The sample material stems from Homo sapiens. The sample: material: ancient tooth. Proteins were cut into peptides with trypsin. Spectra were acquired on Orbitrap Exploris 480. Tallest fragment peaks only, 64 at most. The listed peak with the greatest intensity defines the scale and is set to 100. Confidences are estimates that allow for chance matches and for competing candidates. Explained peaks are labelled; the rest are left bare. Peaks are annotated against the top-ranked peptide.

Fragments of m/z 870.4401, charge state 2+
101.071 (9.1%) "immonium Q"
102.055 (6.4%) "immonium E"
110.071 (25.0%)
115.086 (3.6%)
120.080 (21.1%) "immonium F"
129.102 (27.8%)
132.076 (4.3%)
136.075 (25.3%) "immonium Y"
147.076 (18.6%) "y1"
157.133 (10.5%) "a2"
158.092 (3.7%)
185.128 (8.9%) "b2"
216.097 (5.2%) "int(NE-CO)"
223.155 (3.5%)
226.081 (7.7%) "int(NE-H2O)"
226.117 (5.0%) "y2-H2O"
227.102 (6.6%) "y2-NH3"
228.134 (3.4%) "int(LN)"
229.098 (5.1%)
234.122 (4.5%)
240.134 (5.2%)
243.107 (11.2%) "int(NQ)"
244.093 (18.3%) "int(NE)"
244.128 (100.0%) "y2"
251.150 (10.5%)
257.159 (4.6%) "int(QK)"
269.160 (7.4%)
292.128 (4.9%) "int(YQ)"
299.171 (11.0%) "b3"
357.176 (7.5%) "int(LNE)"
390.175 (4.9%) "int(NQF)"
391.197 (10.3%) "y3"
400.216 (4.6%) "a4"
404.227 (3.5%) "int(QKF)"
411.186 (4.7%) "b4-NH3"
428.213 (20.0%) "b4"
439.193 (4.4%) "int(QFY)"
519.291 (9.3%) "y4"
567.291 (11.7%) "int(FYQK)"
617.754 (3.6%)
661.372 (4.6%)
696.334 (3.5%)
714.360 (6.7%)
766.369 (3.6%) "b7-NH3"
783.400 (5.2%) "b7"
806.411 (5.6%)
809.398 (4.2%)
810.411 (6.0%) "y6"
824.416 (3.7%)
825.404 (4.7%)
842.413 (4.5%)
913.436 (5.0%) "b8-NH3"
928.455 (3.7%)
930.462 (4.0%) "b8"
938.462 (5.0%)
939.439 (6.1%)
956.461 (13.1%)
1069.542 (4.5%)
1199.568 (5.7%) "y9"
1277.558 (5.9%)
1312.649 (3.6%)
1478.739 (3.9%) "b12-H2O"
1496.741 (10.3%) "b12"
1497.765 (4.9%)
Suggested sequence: ALNEINQFYQKFPQ - 0.99
Molecular formula: C81H118N20O23
Calculated mass: 1738.8679 Da
Precursor mass error: -1.3 ppm
Intensity explained: 68%
Cleavages seen: 10 of 13
Protein's organism: Bos taurus
Residues the ladder does not order: A1-L2, N6-Q7, Y9-Q10